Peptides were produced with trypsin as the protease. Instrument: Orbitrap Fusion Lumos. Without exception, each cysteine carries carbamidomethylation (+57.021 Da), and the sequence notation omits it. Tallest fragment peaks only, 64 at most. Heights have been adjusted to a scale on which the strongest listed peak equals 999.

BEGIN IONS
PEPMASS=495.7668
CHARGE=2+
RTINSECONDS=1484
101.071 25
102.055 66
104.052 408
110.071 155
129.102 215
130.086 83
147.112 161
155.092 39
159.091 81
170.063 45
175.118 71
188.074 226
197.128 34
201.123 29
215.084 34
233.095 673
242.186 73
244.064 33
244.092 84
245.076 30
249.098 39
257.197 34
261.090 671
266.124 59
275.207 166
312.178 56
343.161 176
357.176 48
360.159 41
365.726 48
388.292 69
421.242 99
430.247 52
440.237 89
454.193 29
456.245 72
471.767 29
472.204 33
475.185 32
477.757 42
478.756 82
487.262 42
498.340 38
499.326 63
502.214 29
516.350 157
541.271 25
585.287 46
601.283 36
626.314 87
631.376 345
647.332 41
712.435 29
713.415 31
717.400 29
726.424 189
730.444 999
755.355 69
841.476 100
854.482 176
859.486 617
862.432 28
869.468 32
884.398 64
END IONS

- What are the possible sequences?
  MEVDQLKK (firm, 99%)

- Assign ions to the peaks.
  147.11 (y1 +K), 275.21 (y2 +K), 388.29 (y3 +L), 516.35 (y4 +Q), 631.38 (y5 +D), 730.44 (y6 +V), 365.73 (y6^2+), 859.49 (y7 +E), 430.25 (y7^2+), 261.09 (b2 +ME), 360.16 (b3 +V), 475.19 (b4 +D), 129.10 (y1-H2O), 130.09 (y1-NH3), 257.20 (y2-H2O), 498.34 (y4-H2O), 499.33 (y4-NH3), 712.44 (y6-H2O), 713.42 (y6-NH3), 841.48 (y7-H2O), 421.24 (y7-H2O^2+), 233.10 (a2), 242.19 (int LK), 244.09 (int DQ), 343.16 (int VDQ), 357.18 (int DQL), 456.25 (int VDQL), 472.20 (int EVDQ), 101.07 (Q immonium), 102.06 (E immonium), 104.05 (M immonium)
Further peaks fit a co-eluting peptide: KEDEVEEWQHR, 3+, precursor 495.56. Ions: 175.12 (y1), 312.18 (y2), 440.24 (y3), 502.21 (b4), 601.28 (b5), 626.31 (y4), 755.36 (y5), 884.40 (y6)